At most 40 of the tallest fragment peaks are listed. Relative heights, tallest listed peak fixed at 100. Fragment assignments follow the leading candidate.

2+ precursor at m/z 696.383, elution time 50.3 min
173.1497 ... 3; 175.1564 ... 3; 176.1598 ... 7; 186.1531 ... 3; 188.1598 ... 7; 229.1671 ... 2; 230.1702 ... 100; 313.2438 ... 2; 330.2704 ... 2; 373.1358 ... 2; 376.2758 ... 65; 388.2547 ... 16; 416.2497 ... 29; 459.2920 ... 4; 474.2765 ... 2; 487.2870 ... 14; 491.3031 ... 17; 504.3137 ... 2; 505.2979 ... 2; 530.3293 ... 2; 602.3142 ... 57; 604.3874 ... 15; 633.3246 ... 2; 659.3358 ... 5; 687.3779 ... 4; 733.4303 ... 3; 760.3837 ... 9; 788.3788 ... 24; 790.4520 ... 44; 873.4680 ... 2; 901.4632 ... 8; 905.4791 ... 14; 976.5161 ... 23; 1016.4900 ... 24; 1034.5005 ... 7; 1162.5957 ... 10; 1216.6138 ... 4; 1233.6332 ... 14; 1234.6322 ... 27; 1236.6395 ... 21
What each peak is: y1 +K[+229.1629] 376.2758; y2 +D 491.3031; y3 +I 604.3874; y4 +E 733.4303; y5 +G 790.4520; y6 +D 905.4791; y7 +A 976.5161; b1 +[+229.1629]-W 416.2497; b2 +A 487.2870; b3 +D 602.3142; b4 +G 659.3358; b5 +E 788.3788; b6 +I 901.4632; b7 +D 1016.4900; y2-NH3 474.2765; a1 388.2547; a2 459.2920; a5 760.3837; a6 873.4680; prec-H2O 2+ 687.3779; int. ADGE 373.1358; cleaved tag 230.1702
Top candidate: [+229.1629]-WADGEIDK[+229.1629] 99%
Modifications: a TMT 6/10/11-plex tag on the N-terminus and a TMT 6/10/11-plex tag on K8; Monoisotopic mass: 1390.7498 Da; Observed mass: 1390.751 Da; Residues whose order the peaks leave open: none

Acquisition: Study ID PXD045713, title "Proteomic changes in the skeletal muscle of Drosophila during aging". Origin (species): Drosophila melanogaster. The sample: run type: fraction series; strain: w1118; material: thorax (skeletal muscle), male; mixed conditions: age 1 week and 8 weeks; fraction: 11. Proteins were subjected to digestion with trypsin. The instrument was Orbitrap Fusion, and the fragmentation method was HCD.